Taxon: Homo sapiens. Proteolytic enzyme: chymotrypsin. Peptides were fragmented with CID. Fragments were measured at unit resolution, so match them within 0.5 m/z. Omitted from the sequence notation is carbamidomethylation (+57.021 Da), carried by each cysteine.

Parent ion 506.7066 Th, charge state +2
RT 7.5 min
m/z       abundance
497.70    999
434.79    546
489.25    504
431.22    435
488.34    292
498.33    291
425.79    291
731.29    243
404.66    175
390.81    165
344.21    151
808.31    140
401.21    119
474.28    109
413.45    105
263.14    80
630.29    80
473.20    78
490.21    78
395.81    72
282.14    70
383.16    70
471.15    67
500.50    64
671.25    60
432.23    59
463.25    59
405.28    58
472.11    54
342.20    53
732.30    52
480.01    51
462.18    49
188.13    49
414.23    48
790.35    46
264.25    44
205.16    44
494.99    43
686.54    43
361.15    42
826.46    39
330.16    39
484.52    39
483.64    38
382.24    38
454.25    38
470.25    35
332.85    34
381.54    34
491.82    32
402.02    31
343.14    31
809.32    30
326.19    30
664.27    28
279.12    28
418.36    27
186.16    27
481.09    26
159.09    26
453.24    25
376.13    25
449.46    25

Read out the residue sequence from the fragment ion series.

The precursor's neutral mass is 1011.399 Da, given m/z 506.7066 and charge 2+.

The y series goes from the C-terminus, and its starting value is water plus a proton (19.018):
y1 205.16: +186.14 = W
y2 342.20: +137.04 = H
y3 470.25: +128.05 = K/Q
y4 630.29: +160.04 = C(+57.02)
y5 731.29: +101.00 = T
The gap from the last y ion to the whole peptide (MH+) is 281.12, which corresponds to an unresolved gap

From a start of one proton (1.007), the b ions read from the N-terminal end:
b 282.14: +281.13 = an unresolved gap
b 383.16: +101.02 = T
b 671.25: +288.09 = possibly C(+57.02) + K/Q
b 808.31: +137.06 = H
What is left from the last b ion to MH+ less water: 186.09 = W

Together the steps give (281.13 Da)TC(K/Q)HW, with each open stretch written as its mass.

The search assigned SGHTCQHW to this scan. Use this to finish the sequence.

SGH accounts for the 281.13 gap (calc. 281.112).
The whole peptide comes to 1011.398 Da, against 1011.399 measured.

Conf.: 99%
Peaks accounted for:
ion	m/z
parent-H2O++	497.70
y6++	434.79
y6-H2O++	425.79
y5	731.29
b7++	404.66
b7	808.31
b5-H2O++	263.14
y4	630.29
b3	282.14
b4	383.16
b6	671.25
y2	342.20
y5 13C	732.30
b7-H2O	790.35
y1	205.16
y3	470.25
b7 13C	809.32
imm W	159.09